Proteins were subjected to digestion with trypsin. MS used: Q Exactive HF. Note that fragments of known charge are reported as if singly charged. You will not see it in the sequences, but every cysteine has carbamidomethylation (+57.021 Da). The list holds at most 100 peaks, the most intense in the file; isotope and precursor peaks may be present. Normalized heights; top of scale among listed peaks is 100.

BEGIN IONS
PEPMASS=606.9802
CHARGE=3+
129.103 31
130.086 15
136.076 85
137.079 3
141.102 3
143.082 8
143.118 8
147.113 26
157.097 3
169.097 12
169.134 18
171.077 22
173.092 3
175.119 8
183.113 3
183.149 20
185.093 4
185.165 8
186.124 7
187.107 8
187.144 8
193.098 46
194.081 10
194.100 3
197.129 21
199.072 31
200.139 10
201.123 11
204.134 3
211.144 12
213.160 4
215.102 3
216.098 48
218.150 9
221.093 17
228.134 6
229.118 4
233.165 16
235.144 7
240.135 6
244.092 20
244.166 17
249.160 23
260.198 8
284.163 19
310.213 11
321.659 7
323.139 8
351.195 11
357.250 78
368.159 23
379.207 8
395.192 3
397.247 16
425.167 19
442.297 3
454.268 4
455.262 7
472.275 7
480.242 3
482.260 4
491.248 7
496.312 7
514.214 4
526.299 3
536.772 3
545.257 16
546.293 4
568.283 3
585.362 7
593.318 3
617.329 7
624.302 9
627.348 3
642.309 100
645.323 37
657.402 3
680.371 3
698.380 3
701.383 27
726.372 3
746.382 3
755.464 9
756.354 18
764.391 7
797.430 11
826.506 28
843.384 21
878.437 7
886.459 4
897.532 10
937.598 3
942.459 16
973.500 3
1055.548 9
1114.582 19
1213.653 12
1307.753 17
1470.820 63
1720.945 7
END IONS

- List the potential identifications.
  - GYFISPVIVSNPPDDAK	99%

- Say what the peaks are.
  [(642.31, "y6"), (136.08, "Y immonium"), (193.10, "a2"), (129.10, "y1-H2O"), (147.11, "y1"), (368.16, "b3"), (843.38, "y8"), (284.16, "internal-SPV"), (425.17, "internal-PPDD"), (756.35, "y7"), (221.09, "b2"), (942.46, "y9"), (545.26, "y5"), (397.25, "internal-ISPV"), (130.09, "y1-NH3"), (310.21, "internal-PVI"), (201.12, "y2-NH3"), (200.14, "y2-H2O"), (1055.55, "y10"), (624.30, "y6-H2O"), (218.15, "y2"), (321.66, "y6^2"), (496.31, "internal-PVIVS"), (617.33, "y12-H2O^2"), (764.39, "b7"), (568.28, "b5"), (746.38, "b7-H2O"), (194.10, "a2 M+1"), (137.08, "Y immonium M+1")]

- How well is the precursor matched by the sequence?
  With a calculated m/z of 606.9806, the error comes to -0.7 ppm.

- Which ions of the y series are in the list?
  y1, y2, y5, y6, y7, y8, y9 and y10.

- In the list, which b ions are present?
  b2, b3, b5 and b7.